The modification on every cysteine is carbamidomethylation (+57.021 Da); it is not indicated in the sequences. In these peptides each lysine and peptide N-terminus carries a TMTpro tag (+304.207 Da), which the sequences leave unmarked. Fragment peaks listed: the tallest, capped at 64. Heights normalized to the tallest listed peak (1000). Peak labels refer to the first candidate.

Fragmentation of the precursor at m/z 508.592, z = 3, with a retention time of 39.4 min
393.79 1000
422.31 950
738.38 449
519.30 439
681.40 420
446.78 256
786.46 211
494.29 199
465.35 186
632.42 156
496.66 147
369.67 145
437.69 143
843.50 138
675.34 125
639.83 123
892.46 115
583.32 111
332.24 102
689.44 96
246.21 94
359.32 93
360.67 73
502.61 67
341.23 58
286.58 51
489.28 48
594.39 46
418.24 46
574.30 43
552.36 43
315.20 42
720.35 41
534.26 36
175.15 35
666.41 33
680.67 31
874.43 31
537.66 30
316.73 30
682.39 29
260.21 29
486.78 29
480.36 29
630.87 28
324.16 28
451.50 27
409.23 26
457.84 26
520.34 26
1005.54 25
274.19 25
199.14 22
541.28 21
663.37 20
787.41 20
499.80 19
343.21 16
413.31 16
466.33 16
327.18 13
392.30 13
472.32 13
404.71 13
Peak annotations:
ion	m/z
y1	175.15
y2	246.21
y4++	260.21
y5++	316.73
y3	359.32
y7++	393.79
b5-H2O++	409.23
b5++	418.24
y8++	422.31
b6-H2O++	437.69
b6++	446.78
b1	465.35
b1 isotope	466.33
y9++	486.78
b7-H2O++	494.29
y4	519.30
y4 isotope	520.34
b2-H2O	534.26
b2	552.36
b8-H2O++	574.30
b8++	583.32
b9-H2O++	630.87
y5	632.42
b9++	639.83
b3-H2O	663.37
b10-H2O++	666.41
b10++	675.34
b3	681.40
b3 isotope	682.39
y6	689.44
b4-H2O	720.35
b4	738.38
y7	786.46
y7 isotope	787.41
y8	843.50
b6-H2O	874.43
b6	892.46
b7	1005.54
Hits:
  CSEGPGLCLAR - almost certain
PTMs: only the fixed ones | Formula: C56[13C]7H107N17[15N]2O20S2 | Cleavages seen: 10 of 10 | Organism: Homo sapiens | Stretches of unproven order: none

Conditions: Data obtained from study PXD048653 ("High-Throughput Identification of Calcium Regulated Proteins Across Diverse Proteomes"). organism=Homo sapiens. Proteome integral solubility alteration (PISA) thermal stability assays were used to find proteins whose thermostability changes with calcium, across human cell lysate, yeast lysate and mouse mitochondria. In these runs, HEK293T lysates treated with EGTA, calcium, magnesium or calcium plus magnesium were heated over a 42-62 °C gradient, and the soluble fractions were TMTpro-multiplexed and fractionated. Conditions of this sample: strain: HEK293T; material: cell lysate, soluble fraction after heating; treatment: thermal gradient 42-62 °C (PISA); fraction: 2. The digest was prepared with trypsin. Which instrument and fragmentation? Orbitrap Eclipse and CID. Fragment masses are of low resolution, good to about 0.5 m/z.